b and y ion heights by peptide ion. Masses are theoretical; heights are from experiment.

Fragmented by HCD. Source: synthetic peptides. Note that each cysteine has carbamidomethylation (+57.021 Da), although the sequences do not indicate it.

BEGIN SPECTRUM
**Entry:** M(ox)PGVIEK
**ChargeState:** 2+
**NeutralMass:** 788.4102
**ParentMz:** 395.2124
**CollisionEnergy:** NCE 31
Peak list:
[147.113, 999] = y_1+
[245.095, 164] = b_2+
[276.155, 479] = y_2+
[302.117, 30] = b_3+
[321.695, 538] = y_6++
[389.239, 376] = y_3+
[401.185, 177] = b_4+
[488.308, 102] = y_4+
[514.269, 113] = b_5+
[545.329, 628] = y_5+
[642.382, 866] = y_6+
END SPECTRUM

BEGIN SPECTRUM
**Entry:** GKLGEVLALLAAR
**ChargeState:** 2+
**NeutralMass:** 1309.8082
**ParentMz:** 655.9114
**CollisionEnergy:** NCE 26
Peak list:
[175.119, 60] = y_1+
[186.124, 535] = b_2+
[246.156, 60] = y_2+
[299.208, 256] = b_3+
[317.193, 128] = y_3+
[356.229, 73] = b_4+
[430.277, 155] = y_4+
[485.272, 169] = b_5+
[543.361, 186] = y_5+
[563.353, 113] = y_11++
[584.340, 290] = b_6+
[614.398, 432] = y_6+
[627.401, 68] = y_12++
[697.424, 221] = b_7+
[727.482, 674] = y_7+
[768.461, 123] = b_8+
[826.551, 460] = y_8+
[881.545, 85] = b_9+
[955.594, 154] = y_9+
[994.630, 117] = b_10+
[1012.615, 999] = y_10+
[1065.667, 20] = b_11+
[1125.699, 814] = y_11+
[1136.704, 19] = b_12+
END SPECTRUM

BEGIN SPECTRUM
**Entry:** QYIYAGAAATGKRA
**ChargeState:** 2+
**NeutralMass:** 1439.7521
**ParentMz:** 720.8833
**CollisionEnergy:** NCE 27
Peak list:
[292.129, 502] = b_2+
[405.213, 533] = b_3+
[518.780, 186] = y_11++
[575.322, 270] = y_12++
[603.357, 205] = y_6+
[674.394, 416] = y_7+
[676.359, 326] = b_13++
[745.432, 261] = y_8+
[802.453, 913] = y_9+
[873.490, 669] = y_10+
[1036.553, 999] = y_11+
[1149.637, 631] = y_12+
END SPECTRUM